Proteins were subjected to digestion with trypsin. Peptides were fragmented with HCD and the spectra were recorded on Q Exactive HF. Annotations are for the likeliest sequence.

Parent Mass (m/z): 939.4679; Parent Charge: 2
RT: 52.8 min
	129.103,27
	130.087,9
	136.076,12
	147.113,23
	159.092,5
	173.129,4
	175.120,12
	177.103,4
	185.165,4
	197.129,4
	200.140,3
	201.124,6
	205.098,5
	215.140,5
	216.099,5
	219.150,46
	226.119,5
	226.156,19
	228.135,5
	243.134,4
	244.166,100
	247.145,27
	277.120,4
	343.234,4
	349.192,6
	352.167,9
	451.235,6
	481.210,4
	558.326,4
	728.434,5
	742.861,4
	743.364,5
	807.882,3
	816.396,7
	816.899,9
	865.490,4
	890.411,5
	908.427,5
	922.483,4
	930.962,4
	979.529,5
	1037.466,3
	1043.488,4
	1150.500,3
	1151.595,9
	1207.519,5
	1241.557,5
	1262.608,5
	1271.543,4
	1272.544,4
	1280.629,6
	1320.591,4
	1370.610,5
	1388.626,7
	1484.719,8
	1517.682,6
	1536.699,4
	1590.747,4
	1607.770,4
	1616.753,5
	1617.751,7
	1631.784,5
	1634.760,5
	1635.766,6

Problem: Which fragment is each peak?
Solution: y1 147.11; y2 244.17; y3 343.23; y5 558.33; y7 728.43; y8 865.49; y9 979.53; y12 1280.63; y14 1484.72; y14(2+) 742.86; y15 1631.78; y15(2+) 816.40; b2 247.15; b4 451.24; b10 1150.50; b11 1207.52; b15 1634.76; y1-H2O 129.10; y1-NH3 130.09; y2-H2O 226.16; y12-H2O 1262.61; y15-NH3(2+) 807.88; b14-H2O 1517.68; b15-H2O 1616.75; b15-NH3 1617.75; a2 219.15; int. TV-CO 173.13; int. FG-CO 177.10; int. VP 197.13; int. IN-CO 200.14; int. TV 201.12; int. FG 205.10; int. NT 216.10; int. IN 228.14; int. FE 277.12; int. FGF 352.17; int. FGFE 481.21; y14(2+) M+1 743.36; y15(2+) M+1 816.90; b15 M+1 1635.77

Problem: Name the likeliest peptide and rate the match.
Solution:
- FVFGFEGDNHGINTVPK | 0.99

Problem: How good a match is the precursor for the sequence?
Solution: The m/z calculates to 939.4627, so the error is +5.6 ppm.

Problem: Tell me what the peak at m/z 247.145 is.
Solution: For m/z 247.145, the assignment is b2: the first 2 residues (FV), charge 1+.

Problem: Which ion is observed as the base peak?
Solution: What appears at m/z 244.166 is y2, namely the last 2 residues (PK), charge 1+.

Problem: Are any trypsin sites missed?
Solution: Zero missed sites.